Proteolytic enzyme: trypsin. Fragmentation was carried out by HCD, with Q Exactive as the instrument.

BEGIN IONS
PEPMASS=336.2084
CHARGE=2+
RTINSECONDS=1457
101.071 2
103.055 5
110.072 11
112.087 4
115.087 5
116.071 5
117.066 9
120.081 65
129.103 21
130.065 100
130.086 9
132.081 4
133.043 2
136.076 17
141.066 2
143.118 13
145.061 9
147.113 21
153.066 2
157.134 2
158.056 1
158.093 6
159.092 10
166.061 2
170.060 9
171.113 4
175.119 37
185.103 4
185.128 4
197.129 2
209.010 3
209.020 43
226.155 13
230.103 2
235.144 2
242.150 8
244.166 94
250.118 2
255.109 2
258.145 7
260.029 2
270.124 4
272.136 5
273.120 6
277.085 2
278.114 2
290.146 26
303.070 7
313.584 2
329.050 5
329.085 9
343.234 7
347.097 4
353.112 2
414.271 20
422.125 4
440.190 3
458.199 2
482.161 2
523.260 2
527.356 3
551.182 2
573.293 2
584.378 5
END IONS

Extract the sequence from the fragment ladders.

The precursor appears at m/z 336.2084 with charge 2+; its neutral mass is 670.402 Da.

Here is the y series, read from the C-terminus and starting from water plus a proton (19.018):
y1 147.113: +128.095 = K
y2 244.166: +97.053 = P
y3 343.234: +99.068 = V
y4 414.271: +71.037 = A
y5 527.356: +113.085 = L/I
y6 584.378: +57.022 = G
From the last y ion up to MH+: 87.03 = S

Reading from the N-terminal end, the b series starts at a proton (1.007):
b2 145.061: +144.054 = possibly G + S
b3 258.145: +113.084 = L/I

The peptide assignment is SGIAVPK, for which the calculated mass is 670.401 Da. Note that the steps do not separate L from I.

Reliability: 99%
Peak identities: a2 at 117.066 | y1-H2O at 129.103 | y1-NH3 at 130.086 | b2 at 145.061 | y1 at 147.113 | y2-H2O at 226.155 | int(GIA) at 242.150 | y2 at 244.166 | b3 at 258.145 | y3 at 343.234 | y4 at 414.271 | y5 at 527.356 | y6 at 584.378